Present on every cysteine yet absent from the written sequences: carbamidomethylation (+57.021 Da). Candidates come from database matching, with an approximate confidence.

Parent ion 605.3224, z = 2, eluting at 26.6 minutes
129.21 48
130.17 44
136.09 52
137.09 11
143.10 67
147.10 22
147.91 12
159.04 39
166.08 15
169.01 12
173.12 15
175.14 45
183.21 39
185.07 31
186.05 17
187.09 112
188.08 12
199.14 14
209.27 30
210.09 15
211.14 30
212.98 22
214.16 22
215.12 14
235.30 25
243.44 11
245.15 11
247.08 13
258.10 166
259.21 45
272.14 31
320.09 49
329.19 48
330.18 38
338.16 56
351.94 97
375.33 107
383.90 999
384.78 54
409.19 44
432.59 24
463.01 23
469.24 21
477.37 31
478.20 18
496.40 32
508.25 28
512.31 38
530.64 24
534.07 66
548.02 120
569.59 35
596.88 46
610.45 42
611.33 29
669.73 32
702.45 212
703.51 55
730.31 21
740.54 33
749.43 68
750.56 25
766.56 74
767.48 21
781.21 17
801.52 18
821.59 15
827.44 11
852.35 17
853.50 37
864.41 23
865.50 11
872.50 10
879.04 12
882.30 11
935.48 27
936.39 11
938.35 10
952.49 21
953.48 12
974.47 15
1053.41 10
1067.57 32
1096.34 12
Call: SSYAVPPHPVR, 80% or DAAADPLAGRPR, 10%
More than one peptide fits the precursor and some of the fragments.
Neutral mass: 1208.630 Da
Peak identities for the leading candidate:
136.09	Y immonium
147.10	a2+
320.09	b3-H2O+
338.16	b3+
351.94	y6++
409.19	b4+
702.45	y6+
703.51	y6+ isotope

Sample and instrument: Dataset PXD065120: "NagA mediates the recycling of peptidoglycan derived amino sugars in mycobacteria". The sample was taken from Mycolicibacterium smegmatis. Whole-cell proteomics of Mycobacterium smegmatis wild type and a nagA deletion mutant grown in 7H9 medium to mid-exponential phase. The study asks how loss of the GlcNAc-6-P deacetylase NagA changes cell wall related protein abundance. Sample conditions: material: whole cells; medium: Middlebrook 7H9; time: mid-exponential phase (OD600 0.8); genotype: wild type. Proteins were digested with trypsin. Mass spectrometer: Orbitrap Fusion. Expect fragment mass errors of up to 0.5 m/z.